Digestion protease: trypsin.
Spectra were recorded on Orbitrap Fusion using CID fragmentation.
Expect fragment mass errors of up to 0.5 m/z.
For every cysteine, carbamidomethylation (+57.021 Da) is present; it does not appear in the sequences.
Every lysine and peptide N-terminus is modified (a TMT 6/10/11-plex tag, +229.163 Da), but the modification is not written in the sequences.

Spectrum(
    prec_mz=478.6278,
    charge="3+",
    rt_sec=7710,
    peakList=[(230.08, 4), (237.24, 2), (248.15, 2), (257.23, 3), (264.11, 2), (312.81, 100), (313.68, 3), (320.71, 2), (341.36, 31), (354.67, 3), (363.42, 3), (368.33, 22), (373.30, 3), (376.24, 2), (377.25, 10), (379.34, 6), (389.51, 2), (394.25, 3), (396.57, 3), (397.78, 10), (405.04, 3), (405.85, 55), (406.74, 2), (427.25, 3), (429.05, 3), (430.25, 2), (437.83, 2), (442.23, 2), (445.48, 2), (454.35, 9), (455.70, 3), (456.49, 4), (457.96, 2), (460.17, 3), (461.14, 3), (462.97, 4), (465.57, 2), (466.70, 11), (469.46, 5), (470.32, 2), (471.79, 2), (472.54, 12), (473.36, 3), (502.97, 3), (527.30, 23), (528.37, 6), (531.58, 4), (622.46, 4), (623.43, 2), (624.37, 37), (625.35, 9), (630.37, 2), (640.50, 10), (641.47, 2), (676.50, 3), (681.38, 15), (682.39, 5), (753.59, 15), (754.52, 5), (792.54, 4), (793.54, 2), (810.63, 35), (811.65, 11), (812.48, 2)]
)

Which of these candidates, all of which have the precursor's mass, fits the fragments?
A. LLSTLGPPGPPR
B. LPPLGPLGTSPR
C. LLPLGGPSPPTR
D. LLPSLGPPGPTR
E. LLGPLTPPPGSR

Option D, LLPSLGPPGPTR.

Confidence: firm, 99%
Annotation:
373.30,y3
527.30,y5
624.37,y6
312.81,y6^2+
681.38,y7
341.36,y7^2+
397.78,y8^2+
456.49,b2
640.50,b4
753.59,b5
377.25,b5^2+
810.63,b6
405.85,b6^2+
454.35,b7^2+
622.46,b4-18
792.54,b6-18
528.37,y5 isotope
623.43,b4-18 isotope
625.35,y6 isotope
641.47,b4 isotope
682.39,y7 isotope
754.52,b5 isotope
793.54,b6-18 isotope
811.65,b6 isotope